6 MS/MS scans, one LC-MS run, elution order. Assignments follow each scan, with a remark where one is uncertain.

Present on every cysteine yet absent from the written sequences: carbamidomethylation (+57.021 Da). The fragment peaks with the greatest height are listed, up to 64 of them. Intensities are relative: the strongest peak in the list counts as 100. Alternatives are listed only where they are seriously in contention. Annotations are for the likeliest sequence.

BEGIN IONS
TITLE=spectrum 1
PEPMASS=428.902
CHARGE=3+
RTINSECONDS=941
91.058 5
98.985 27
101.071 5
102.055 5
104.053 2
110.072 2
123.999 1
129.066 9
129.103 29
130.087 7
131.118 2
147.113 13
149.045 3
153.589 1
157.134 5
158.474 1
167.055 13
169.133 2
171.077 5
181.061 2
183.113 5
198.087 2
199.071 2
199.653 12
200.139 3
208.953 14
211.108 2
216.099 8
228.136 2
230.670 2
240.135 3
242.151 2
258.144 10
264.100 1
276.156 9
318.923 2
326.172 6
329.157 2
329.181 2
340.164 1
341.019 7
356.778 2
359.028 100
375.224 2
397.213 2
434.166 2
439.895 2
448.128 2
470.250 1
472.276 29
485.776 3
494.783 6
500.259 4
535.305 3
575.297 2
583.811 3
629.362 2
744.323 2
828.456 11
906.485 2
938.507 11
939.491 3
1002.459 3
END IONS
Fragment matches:
mz,ion
101.071,imm. Q
102.055,imm. E
129.103,y1-H2O+
130.087,y1-NH3+
147.113,y1+
198.087,b2-H2O+
199.071,b2-NH3+
216.099,b2+
258.144,y2-H2O+
276.156,y2+
326.172,int PVE
329.181,b3+
375.224,y3+
470.250,y8-NH3++
472.276,y4+
535.305,y9++
583.811,y10-NH3++
828.456,y7+
938.507,y8-H2O+
939.491,y8-NH3+
Best hit: TNLQNNKPVEK (99%)
Explained intensity: 37%
Backbone bonds with an ion: 7 of 10
Peptide ends: one end was not made by the enzyme
Residues the ladder does not order: T1-N2, N5-K7

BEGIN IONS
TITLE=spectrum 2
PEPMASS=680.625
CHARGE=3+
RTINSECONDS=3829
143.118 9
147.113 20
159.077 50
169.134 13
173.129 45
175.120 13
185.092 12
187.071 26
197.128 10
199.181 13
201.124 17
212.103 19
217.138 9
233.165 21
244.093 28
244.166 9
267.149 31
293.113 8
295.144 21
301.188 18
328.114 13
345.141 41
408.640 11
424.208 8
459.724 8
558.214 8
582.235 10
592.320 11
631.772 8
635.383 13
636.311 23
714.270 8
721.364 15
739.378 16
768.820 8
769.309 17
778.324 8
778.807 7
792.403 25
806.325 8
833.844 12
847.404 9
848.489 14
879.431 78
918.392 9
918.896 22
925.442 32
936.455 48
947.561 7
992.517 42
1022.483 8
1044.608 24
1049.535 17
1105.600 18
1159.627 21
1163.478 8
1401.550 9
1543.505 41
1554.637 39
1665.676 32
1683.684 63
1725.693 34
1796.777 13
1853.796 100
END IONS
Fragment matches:
mz,ion
147.113,y1+
159.077,a2+
187.071,b2+
244.093,b3+
244.166,y2+
293.113,int EY
301.188,y3+
582.235,y11++
631.772,y12++
739.378,y7+
768.820,y14-H2O++
769.309,y14-NH3++
778.324,b7+
918.392,y17-H2O++
918.896,y17-NH3++
925.442,y9+
1163.478,y11+
1554.637,y14+
1665.676,y15-H2O+
1683.684,y15+
1796.777,y16+
1853.796,y17+
Best hit: DAGLEYEVAEGEGAFYGPK, carrying a calcium ion in place of two protons (+37.947 Da) at an undetermined site (90%)

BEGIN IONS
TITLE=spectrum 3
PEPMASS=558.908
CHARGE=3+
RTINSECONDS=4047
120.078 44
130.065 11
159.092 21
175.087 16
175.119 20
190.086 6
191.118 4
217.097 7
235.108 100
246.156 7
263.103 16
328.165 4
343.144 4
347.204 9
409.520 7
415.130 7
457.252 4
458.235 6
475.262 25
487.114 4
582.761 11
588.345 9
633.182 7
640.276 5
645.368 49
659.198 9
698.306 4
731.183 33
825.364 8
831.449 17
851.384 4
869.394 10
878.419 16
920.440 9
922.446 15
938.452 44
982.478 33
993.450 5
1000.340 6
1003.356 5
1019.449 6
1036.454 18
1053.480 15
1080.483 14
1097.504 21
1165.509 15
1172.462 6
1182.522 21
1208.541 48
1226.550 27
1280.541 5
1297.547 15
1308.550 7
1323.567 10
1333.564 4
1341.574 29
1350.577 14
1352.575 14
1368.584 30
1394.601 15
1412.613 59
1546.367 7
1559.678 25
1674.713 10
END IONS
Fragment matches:
mz,ion
159.092,imm. W
175.119,y1+
235.108,a2+
246.156,y2+
263.103,b2+
347.204,y3+
457.252,y4-H2O+
458.235,y4-NH3+
475.262,y4+
588.345,y5+
645.368,y6+
731.183,b6+
831.449,y7+
1208.541,y10-H2O+
1226.550,y10+
1323.567,y11-H2O+
1341.574,y11+
1394.601,y12-H2O+
1412.613,y12+
1559.678,y13+
1674.713,p+
Best hit: DFADEDIWGIQTAR + a calcium ion in place of two protons (+37.947 Da) (site open) (90%)

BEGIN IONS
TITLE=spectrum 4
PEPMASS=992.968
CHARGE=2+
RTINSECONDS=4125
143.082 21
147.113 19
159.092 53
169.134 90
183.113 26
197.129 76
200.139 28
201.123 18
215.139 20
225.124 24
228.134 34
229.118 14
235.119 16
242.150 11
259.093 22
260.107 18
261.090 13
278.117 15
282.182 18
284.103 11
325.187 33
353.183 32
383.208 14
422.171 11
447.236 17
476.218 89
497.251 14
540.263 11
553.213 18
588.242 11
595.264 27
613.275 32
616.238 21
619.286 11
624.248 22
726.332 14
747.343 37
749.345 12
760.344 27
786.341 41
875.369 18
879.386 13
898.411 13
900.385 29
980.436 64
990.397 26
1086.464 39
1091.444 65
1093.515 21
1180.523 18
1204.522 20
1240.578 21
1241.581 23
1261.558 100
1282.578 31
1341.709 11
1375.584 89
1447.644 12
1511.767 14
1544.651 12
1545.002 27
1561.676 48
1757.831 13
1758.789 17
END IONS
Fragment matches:
mz,ion
159.092,imm. W
169.134,int VP-CO
197.129,int VP
200.139,a3+
215.139,int LT
228.134,b3+
235.119,int HP
260.107,y2-H2O+
261.090,y2-NH3+
278.117,y2+
325.187,b4+
383.208,int PVW
476.218,y4+
497.251,int PVWN
595.264,y5-H2O+
613.275,y5+
760.344,y6+
875.369,y7+
990.397,y8+
1091.444,y9+
1204.522,y10+
1261.558,y11+
1375.584,y12+
1544.651,y13-NH3+
1561.676,y13+
Best hit: AGVPVWNGLTDDFHPTQM (99%)
Explained intensity: 55%
Backbone bonds with an ion: 13 of 17
Peptide ends: one end was not made by the enzyme
Residues the ladder does not order: A1-V3, P15-T16, Q17-M18

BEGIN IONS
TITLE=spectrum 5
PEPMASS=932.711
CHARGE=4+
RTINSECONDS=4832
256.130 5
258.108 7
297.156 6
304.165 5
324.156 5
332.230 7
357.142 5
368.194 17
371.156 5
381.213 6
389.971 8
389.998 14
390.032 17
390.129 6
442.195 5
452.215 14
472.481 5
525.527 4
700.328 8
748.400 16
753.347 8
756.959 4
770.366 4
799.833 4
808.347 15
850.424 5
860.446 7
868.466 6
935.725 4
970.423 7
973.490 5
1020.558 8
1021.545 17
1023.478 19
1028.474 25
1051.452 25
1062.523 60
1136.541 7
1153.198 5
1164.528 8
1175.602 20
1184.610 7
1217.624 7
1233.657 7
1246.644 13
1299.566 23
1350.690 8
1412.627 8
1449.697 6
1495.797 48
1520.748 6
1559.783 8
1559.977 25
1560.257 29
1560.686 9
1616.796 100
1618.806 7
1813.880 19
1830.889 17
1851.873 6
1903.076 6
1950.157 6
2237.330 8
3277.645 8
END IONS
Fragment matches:
mz,ion
256.130,int PAS
324.156,int PPE
332.230,y3+
357.142,int PSGD
371.156,int PASD
442.195,int EQPS
452.215,int PPEQ
700.328,b6+
850.424,y17-H2O++
860.446,y8+
1062.523,y10+
1175.602,y11+
1246.644,y12+
1299.566,b12+
1412.627,b13+
1616.796,y16+
1813.880,y18-H2O+
Best hit: FTPPEQPSGDWGIEQLINTPASDAIMADLNADGKK selected as M+1 (80%); or FTPPEQPSGDWGIEQLIN[Deamidated]TPASDAIMADLNADGKK (5%)
The extra dalton could be deamidation or an isotope peak.

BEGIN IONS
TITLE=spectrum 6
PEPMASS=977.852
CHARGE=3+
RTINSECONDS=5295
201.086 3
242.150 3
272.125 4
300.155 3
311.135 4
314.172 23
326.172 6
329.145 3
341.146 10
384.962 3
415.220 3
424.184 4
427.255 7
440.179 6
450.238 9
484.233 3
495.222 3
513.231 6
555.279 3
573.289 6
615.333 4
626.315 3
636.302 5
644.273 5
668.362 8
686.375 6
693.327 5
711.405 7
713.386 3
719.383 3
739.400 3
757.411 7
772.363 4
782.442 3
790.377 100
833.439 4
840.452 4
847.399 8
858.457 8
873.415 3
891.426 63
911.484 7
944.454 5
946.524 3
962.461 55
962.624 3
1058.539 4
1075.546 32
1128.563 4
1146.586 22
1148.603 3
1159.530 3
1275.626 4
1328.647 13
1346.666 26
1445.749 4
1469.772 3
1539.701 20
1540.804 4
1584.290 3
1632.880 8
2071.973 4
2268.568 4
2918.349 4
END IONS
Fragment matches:
mz,ion
314.172,b3+
427.255,b4+
450.238,y4+
615.333,b6+
636.302,y6+
668.362,b7-H2O+
686.375,b7+
693.327,y7+
739.400,b8-H2O+
757.411,b8+
840.452,b9-H2O+
858.457,b9+
911.484,b10-H2O+
1058.539,b11+
1469.772,b15+
Best hit: AIEITSAATAEGLQLVAEALATP[Oxidation]GGETAMK selected as M+1 (85%); or something unlisted (15%)
Explained intensity: 17%
Backbone bonds with an ion: 11 of 29
Residues the ladder does not order: A1-E3, T5-S6, A10-E11, G12-L15, V16-P23, G25-E26, T27-K30

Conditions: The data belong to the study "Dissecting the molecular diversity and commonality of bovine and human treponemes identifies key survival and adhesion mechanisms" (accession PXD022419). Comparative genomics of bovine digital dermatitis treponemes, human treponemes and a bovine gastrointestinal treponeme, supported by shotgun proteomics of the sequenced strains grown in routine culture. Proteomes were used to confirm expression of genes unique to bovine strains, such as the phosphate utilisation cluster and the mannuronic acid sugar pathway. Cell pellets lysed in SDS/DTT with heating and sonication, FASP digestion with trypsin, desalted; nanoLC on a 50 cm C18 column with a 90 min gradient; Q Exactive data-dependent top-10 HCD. Recorded for this sample: organism: Treponema phagedenis; material: cell pellet. Proteins were digested with trypsin. MS used: Q Exactive.